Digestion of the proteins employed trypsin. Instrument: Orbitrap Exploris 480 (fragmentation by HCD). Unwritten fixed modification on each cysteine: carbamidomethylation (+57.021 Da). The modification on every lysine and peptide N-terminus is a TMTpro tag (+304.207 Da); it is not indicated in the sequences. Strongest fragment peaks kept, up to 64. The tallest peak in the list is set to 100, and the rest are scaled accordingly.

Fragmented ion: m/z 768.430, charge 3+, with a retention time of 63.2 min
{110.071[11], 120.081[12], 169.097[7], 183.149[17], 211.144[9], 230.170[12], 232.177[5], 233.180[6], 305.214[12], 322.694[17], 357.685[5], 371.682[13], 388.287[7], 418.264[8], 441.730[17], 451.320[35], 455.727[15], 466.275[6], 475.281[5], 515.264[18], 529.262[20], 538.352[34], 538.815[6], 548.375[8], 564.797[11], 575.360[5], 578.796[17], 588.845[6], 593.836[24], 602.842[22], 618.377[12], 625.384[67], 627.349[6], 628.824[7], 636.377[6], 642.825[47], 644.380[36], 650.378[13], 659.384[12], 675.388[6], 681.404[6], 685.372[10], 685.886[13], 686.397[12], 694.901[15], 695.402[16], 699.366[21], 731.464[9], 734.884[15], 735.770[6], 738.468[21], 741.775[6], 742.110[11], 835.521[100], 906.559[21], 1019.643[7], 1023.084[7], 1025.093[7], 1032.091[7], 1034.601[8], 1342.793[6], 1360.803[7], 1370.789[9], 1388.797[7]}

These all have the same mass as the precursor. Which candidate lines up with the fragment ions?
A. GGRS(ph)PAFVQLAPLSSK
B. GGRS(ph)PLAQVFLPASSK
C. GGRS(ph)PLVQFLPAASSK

A
Ion matches (b and y): 16 for A, 7 for B and 5 for C.

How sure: confident, 99%
Peak annotations: y1 451.320 | y2 538.352 | y3 625.384 | y4 738.468 | y5 835.521 | y5 2+ 418.264 | y6 906.559 | y7 1019.643 | b3 575.360 | b4 2+ 371.682 | b6 2+ 455.727 | b7 2+ 529.262 | b8 2+ 578.796 | b9 2+ 642.825 | b10 2+ 699.366 | b11 2+ 734.884 | b4-H3PO4 644.380 | b4-H3PO4 2+ 322.694 | b9-H3PO4 2+ 593.836 | b10-H3PO4 2+ 650.378 | b11-H3PO4 1370.789 | prec-H3PO4 3+ 735.770 | int. PA 169.097 | int. PL-CO 183.149 | int. PL 211.144 | immonium F 120.081 | tag ion 305.214